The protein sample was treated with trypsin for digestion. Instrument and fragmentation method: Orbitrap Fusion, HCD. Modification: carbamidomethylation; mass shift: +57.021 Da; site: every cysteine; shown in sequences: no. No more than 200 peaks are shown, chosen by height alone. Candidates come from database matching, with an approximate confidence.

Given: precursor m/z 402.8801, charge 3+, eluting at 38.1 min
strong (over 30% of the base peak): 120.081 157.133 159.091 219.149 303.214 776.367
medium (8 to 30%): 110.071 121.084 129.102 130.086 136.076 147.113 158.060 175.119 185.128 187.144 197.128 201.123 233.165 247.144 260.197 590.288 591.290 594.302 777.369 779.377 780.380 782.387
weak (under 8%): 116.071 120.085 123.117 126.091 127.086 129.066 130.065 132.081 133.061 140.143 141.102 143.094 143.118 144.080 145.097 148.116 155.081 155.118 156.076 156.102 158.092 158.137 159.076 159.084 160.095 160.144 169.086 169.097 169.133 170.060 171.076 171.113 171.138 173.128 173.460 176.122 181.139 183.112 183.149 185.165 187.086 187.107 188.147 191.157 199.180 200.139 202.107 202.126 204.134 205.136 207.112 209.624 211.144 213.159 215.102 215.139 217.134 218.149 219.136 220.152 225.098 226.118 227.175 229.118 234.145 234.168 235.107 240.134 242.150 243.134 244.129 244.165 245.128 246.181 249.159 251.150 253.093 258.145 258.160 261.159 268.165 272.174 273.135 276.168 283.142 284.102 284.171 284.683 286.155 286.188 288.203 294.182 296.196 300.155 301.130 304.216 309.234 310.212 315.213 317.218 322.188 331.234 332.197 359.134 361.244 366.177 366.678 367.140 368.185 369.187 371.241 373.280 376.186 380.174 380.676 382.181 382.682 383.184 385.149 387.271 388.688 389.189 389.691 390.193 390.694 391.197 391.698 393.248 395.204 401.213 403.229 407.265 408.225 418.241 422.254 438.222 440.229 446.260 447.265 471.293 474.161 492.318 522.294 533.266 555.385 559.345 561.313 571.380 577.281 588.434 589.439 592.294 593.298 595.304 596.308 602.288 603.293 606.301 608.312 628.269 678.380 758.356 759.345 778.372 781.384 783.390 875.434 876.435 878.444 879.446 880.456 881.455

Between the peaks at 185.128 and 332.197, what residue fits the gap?
gap=147.069; residue=phenylalanine (F); residue mass=147.068

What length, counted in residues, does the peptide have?
10 residues in total.

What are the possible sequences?
ALFVWGDDKR
Est. probability: 99%

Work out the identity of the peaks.
F immonium: 120.081
a(2): 157.133
int FV-CO: 219.149
y(2): 303.214
W immonium: 159.091
y(6): 776.367
y(1): 175.119
y(5): 590.288
y(6)+i: 777.369
int LF-CO: 233.165
b(2): 185.128
F immonium+i: 121.084
int FV: 247.144
y(5)+i: 591.290
int FV-CO+i: 220.152
y(6)^2: 388.688
int LF: 261.159
y(2)+i: 304.216
y(3): 418.241
y(6)-NH3^2: 380.174
int VW-CO: 258.160
y(6)+2i: 778.372
a(2)+i: 158.137
y(7): 875.434
W immonium+i: 160.095
int VW: 286.155
y(6)^2+i: 389.189
y(6)-NH3^2+i: 380.676
y(7)+i: 876.435
y(1)-NH3: 158.092
b(3): 332.197
y(3)^2: 209.624
y(7)^2: 438.222
y(4): 533.266
int LF-CO+i: 234.168
y(6)-NH3: 759.345
y(1)+i: 176.122
y(3)-NH3: 401.213
int WGDD: 474.161
y(2)-NH3: 286.188
y(5)+2i: 592.294
int WGD: 359.134
y(6)^2+2i: 389.691
y(6)-H2O: 758.356
int DK: 244.129

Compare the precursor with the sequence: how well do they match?
-0.7 ppm, based on a calculated m/z of 402.8804.

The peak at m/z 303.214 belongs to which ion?
The annotation at m/z 303.214 is y(2), which stands for the last 2 residues (KR), charge 1+.